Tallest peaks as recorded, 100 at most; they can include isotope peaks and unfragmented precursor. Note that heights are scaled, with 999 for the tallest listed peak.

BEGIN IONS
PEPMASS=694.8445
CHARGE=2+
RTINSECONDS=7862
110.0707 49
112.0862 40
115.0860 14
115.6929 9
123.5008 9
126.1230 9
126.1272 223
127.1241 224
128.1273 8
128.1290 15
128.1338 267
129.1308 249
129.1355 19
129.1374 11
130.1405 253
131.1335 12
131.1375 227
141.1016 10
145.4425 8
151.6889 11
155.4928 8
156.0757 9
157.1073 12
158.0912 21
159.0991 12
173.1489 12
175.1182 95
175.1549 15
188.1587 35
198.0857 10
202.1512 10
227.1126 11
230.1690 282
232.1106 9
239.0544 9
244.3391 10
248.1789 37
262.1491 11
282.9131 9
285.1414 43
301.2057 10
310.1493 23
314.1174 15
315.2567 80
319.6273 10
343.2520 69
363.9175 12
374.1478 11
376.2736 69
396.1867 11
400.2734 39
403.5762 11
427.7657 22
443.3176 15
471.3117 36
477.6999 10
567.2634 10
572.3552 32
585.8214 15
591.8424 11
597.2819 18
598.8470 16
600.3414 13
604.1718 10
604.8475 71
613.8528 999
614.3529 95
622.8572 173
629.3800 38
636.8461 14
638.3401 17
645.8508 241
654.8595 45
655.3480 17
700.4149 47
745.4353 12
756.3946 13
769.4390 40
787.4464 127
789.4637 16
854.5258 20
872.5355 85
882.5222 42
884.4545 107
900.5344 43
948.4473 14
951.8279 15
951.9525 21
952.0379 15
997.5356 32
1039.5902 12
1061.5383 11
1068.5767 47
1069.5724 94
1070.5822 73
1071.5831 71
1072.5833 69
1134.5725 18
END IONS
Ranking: {"[+229.1629]-LGATGASIM[+15.9949]S[+79.9663]R": "60%", "[+229.1629]-LGATGAS[+79.9663]IM[+15.9949]SR": "40%"}
The peaks do not settle the modification site.
Protein: PF6 protein (CHLRE_10g434400v5, Q9ATK5) | Position in protein: 1991-2001 | Species: Chlamydomonas reinhardtii | Precursor neutral mass: 1387.674 Da
Ion assignments (first sequence):
- y1, 175.1182
- b1, 343.2520
- b2, 400.2734
- b3, 471.3117
- b4, 572.3552
- b5, 629.3800
- b6, 700.4149
- b7, 787.4464
- b8, 900.5344
- y1-H2O, 157.1073
- y1-NH3, 158.0912
- y10-H3PO4, 948.4473
- b7-H2O, 769.4390
- b8-H2O, 882.5222
- a1, 315.2567
- a3, 443.3176
- a8, 872.5355
- p-H3PO4²⁺, 645.8508
- Imm-R-NH3, 112.0862
- whole tag, 230.1690
- reporter, 126.1230
- reporter, 126.1272
- reporter, 127.1241
- reporter, 128.1273
- reporter, 128.1290
- reporter, 128.1338
- reporter, 129.1308
- reporter, 129.1355
- reporter, 129.1374
- reporter, 130.1405
- reporter, 131.1335
- reporter, 131.1375

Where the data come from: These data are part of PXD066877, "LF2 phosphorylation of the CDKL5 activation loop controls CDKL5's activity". Sample: Chlamydomonas reinhardtii. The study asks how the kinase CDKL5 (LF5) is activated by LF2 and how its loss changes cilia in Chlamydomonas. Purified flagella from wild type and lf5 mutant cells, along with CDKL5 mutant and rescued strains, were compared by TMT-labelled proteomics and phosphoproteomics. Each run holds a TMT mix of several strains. The sample: method: TMT 6-plex, Q Exactive Plus. The peptides result from digestion with trypsin. Acquired with HCD fragmentation.